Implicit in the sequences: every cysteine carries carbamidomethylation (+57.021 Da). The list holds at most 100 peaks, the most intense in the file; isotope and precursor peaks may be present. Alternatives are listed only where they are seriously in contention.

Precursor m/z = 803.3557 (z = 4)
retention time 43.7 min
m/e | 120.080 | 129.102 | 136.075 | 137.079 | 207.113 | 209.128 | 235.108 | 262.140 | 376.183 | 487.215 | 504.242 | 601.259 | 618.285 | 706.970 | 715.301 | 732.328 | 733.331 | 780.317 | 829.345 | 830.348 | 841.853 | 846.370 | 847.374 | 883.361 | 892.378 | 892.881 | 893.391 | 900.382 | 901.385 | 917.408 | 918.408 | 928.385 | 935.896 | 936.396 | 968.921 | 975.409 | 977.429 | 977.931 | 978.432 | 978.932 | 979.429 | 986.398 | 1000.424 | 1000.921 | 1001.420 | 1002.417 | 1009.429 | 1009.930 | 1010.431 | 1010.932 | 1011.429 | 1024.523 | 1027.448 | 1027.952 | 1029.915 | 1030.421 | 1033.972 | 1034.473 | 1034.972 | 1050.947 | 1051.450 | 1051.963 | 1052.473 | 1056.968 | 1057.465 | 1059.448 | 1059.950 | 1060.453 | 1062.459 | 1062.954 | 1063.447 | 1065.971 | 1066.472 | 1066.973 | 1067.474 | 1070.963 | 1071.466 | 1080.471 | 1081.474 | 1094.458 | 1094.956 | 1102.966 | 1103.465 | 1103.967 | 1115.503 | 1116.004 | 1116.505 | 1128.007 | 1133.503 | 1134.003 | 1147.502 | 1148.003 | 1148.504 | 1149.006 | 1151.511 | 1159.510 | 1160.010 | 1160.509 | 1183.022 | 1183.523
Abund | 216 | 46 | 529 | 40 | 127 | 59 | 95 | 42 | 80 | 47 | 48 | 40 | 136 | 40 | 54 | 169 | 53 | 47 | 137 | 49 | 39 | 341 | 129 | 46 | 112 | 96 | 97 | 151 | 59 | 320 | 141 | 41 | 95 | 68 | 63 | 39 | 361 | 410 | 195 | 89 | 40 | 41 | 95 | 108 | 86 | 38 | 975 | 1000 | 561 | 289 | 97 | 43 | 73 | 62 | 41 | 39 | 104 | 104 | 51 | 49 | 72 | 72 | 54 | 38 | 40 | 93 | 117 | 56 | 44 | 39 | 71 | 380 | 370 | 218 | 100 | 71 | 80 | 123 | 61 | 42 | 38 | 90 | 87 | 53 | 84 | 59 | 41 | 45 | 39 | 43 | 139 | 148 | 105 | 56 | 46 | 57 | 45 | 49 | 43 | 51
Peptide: FSTSNDQIISPASQM[Oxidation]ALGDIYANNNQNDK with a potassium ion in place of a proton (+37.956 Da); the site is not settled
Chance of being right: 90%
Alternative assignments: none
Measured neutral mass: 3209.394 Da
Peak labels:
immonium Y: 136.075
y7: 846.370
y8: 917.408
immonium F: 120.080
y6: 732.328
y8-NH3: 900.382
y8 13C: 918.408
y7-NH3: 829.345
y5: 618.285
y7 13C: 847.374
a2: 207.113
y9: 1080.471
y19++ 13C: 1059.950
b2: 235.108
y19++: 1059.448
y20++: 1102.966
y20++ 13C: 1103.465
y3: 376.183
y20-CH4SO++ 13C: 1071.466
y19-CH4SO++: 1027.448
y19-NH3++ 13C: 1051.450
y20-CH4SO++: 1070.963
y9-NH3: 1063.447
y19-CH4SO++ 13C: 1027.952
y9 13C: 1081.474
y8-NH3 13C: 901.385
y21++: 1159.510
y19++ 13C2: 1060.453
y6-NH3: 715.301
y20++ 13C2: 1103.967
y6 13C: 733.331
y19-NH3++: 1050.947
y21++ 13C2: 1160.509
y7-NH3 13C: 830.348
y4: 504.242
y4-NH3: 487.215
b7: 780.317
y1-H2O: 129.102
y21++ 13C: 1160.010
y9-H2O: 1062.459
y2: 262.140
y20-NH3++: 1094.458
immonium Y 13C: 137.079
y5-NH3: 601.259
y17++: 975.409
y20-NH3++ 13C: 1094.956

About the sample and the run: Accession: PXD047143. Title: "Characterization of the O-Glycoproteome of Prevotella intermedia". The sample derives from Prevotella intermedia ATCC 25611 = DSM 20706. Conditions of this sample: strain: ATCC 25611. The sample was digested using trypsin. The mass spectrometer used for acquisition was Orbitrap Fusion Lumos.